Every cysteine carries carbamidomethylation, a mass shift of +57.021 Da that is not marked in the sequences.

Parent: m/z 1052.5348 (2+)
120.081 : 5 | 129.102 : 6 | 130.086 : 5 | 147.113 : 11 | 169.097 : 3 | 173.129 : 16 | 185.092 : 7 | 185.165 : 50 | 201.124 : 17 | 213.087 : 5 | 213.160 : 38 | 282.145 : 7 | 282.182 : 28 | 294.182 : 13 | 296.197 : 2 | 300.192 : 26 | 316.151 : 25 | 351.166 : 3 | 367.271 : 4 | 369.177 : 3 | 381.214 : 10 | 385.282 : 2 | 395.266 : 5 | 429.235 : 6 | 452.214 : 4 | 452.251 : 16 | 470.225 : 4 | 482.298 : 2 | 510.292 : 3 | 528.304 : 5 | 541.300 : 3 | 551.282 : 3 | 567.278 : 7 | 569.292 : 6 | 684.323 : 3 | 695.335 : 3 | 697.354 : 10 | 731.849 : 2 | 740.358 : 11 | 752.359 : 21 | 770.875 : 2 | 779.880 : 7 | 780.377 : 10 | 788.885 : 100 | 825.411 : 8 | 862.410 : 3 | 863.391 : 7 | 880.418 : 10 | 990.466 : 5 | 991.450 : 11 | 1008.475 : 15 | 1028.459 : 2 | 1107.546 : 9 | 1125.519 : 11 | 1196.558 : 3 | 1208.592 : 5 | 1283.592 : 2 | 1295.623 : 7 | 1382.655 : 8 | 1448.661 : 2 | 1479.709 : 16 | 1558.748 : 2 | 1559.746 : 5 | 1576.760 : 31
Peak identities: 147.11 y1 | 294.18 y2 | 381.21 y3 | 452.25 y4 | 567.28 y5 | 695.34 y6 | 752.36 y7 | 880.42 y8 | 1008.48 y9 | 1107.55 y10 | 1208.59 y11 | 1295.62 y12 | 1382.66 y13 | 1479.71 y14 | 740.36 y14++ | 1576.76 y15 | 788.89 y15++ | 213.16 b2 | 300.19 b3 | 528.30 b5 | 129.10 y1-H2O | 130.09 y1-NH3 | 862.41 y8-H2O | 863.39 y8-NH3 | 990.47 y9-H2O | 991.45 y9-NH3 | 731.85 y14-NH3++ | 1558.75 y15-H2O | 1559.75 y15-NH3 | 779.88 y15-H2O++ | 780.38 y15-NH3++ | 282.18 b3-H2O | 395.27 b4-H2O | 510.29 b5-H2O | 185.17 a2 | 173.13 int. IS-CO | 185.09 int. PS | 201.12 int. IS | 213.09 int. DP | 282.15 int. PPS | 316.15 int. SID | 369.18 int. PPSS | 429.24 int. ISID | 470.23 int. PPSST | 569.29 int. PPSSTV | 120.08 F immonium
Suggested sequence: VISIDPPSSTVQQGQDASFK, 99%
PTMs: none | Chemical formula: C91H146N24O33 | Calculated mass: 2103.0484 Da | Precursor error: +3.2 ppm | Matched intensity: 90% | Backbone bonds with an ion: 17 of 19 | Protein match: Basement membrane-specific heparan sulfate proteoglycan core protein (HSPG2, P98160) | Taxon: Homo sapiens | Stretches of unproven order: V1-I2, I4-D5

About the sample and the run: Material from Homo sapiens was analysed. Experimental condition: clinical group: histologically normal; time: adult; material: kidney; extract: basic reversed-phase peptide fractionation; method: basic reversed-phase fractionation, LTQ Orbitrap Velos; fraction: 20. Ions fragmented via HCD.